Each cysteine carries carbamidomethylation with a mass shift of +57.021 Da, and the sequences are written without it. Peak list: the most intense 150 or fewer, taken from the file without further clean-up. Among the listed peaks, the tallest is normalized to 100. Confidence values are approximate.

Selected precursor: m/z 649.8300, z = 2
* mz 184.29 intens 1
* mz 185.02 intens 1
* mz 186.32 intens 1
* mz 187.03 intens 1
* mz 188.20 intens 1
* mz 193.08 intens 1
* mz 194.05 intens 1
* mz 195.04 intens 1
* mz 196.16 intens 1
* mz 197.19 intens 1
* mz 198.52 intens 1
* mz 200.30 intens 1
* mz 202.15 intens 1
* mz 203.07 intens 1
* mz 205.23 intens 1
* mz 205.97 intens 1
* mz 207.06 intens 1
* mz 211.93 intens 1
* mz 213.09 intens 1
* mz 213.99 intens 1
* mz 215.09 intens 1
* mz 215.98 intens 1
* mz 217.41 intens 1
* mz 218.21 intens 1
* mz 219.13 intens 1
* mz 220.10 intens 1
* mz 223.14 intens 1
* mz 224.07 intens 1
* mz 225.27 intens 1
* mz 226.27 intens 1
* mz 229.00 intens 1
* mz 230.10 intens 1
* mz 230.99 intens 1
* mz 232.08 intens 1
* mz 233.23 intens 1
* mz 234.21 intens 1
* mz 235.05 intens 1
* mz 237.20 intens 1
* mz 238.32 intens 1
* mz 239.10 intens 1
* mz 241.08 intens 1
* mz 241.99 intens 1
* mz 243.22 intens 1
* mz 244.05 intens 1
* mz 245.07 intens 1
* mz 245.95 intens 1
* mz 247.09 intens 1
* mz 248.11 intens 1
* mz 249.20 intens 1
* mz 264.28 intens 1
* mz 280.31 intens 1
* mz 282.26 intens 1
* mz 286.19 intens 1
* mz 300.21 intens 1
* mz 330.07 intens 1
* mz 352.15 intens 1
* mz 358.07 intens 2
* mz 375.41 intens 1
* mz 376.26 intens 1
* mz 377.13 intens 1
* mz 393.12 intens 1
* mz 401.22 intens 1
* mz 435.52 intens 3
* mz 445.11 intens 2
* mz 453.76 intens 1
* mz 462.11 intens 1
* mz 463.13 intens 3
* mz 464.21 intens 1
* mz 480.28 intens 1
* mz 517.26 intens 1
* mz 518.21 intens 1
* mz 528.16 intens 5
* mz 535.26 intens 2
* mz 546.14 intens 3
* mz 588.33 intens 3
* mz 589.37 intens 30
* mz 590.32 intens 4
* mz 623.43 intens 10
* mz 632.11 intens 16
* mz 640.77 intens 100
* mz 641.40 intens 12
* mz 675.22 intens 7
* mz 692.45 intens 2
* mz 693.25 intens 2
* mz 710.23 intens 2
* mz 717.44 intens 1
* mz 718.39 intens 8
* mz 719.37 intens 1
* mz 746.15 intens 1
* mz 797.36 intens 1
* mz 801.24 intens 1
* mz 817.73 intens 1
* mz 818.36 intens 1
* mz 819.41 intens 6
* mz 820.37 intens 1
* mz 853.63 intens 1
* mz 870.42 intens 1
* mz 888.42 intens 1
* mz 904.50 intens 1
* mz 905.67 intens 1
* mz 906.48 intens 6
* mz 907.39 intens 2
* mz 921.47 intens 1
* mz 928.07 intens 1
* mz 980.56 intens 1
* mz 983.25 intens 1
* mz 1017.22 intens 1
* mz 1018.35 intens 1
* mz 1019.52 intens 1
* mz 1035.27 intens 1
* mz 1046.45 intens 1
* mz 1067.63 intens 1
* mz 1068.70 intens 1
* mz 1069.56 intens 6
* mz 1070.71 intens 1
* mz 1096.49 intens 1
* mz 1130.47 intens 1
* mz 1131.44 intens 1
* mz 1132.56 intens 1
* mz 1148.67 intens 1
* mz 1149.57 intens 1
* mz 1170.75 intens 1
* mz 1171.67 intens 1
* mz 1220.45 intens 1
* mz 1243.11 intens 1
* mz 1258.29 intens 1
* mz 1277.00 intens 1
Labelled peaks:
m/z 589.37: y5
m/z 718.39: y6 +E
m/z 819.41: y7 +T
m/z 906.48: y8 +S
m/z 1069.56: y9 +Y
m/z 535.26: y9^2
m/z 710.23: b6
m/z 463.13: b4-17
m/z 692.45: b6-18
m/z 640.77: precursor-18^2
m/z 464.21: b4-17 M+1
m/z 590.32: y5 M+1
m/z 719.37: y6 M+1
m/z 820.37: y7 M+1
m/z 907.39: y8 M+1
m/z 1070.71: y9 M+1
Assignment: QTYSTEPNNLK[Label:2H(4)]
Match confidence: 0.99
Other contenders: none found
Modifications: a SILAC label on K11
Precursor error: +0.2 ppm
Share of listed intensity explained: 66%
Backbone bonds with an ion: 5 of 10
Organism: Homo sapiens
Observed mass: 1297.645 Da
Residues whose order the peaks leave open: Q1-T2, P7-K11

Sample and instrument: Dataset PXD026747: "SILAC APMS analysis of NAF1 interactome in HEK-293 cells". Species sampled: Homo sapiens. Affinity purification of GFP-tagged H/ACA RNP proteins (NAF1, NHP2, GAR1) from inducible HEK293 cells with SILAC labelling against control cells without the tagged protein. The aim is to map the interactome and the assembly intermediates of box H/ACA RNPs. Experimental condition: strain: Flp-In T-REx 293; material: cells; time: 3 h induction. The protein sample was treated with trypsin for digestion. Tandem mass spectra were obtained on LTQ Orbitrap Elite. MS2 resolution: low (0.5 m/z tolerance).